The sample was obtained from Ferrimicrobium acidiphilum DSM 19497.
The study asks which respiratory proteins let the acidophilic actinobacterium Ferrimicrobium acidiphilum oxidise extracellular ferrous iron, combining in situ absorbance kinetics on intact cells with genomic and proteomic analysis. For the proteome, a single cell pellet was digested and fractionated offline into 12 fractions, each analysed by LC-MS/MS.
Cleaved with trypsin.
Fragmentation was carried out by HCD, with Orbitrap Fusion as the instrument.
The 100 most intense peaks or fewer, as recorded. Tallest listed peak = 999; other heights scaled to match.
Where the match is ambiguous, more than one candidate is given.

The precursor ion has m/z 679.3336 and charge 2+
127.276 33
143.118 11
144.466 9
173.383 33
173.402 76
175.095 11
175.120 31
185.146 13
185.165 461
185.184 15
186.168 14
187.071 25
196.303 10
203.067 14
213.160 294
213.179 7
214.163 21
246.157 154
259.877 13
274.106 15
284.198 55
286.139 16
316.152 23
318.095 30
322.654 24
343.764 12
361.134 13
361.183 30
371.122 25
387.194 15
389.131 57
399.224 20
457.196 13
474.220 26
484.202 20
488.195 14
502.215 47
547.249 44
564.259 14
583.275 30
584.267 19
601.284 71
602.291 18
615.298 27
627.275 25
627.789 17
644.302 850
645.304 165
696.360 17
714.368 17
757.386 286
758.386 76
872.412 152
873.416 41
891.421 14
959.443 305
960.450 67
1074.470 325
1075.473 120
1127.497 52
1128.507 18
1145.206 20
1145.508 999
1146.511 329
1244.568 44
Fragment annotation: 175.12 y1, 246.16 y2, 361.18 y3, 547.25 y5, 644.30 y6, 322.65 y6(2+), 757.39 y7, 872.41 y8, 959.44 y9, 1074.47 y10, 1145.51 y11, 1244.57 y12, 213.16 b2, 284.20 b3, 399.22 b4, 601.28 b6, 714.37 b7, 627.28 y6-NH3, 1127.50 y11-H2O, 583.28 b6-H2O, 696.36 b7-H2O, 185.17 a2, 187.07 int. AD, 203.07 int. DS, 274.11 int. ADS, 286.14 int. VAD, 316.15 int. SDL, 318.10 int. DSD, 389.13 int. ADSD, 186.17 a2 iso1, 214.16 b2 iso1, 602.29 b6 iso1, 645.30 y6 iso1, 758.39 y7 iso1, 873.42 y8 iso1, 960.45 y9 iso1, 1075.47 y10 iso1, 1128.51 y11-H2O iso1, 1146.51 y11 iso1
Best hit: LVADSDLPGEDAR (0.99)
Modifications: none
Elemental formula: C56H92N16O23
Matched intensity: 91%
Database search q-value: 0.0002
Precursor neutral mass: 1356.653 Da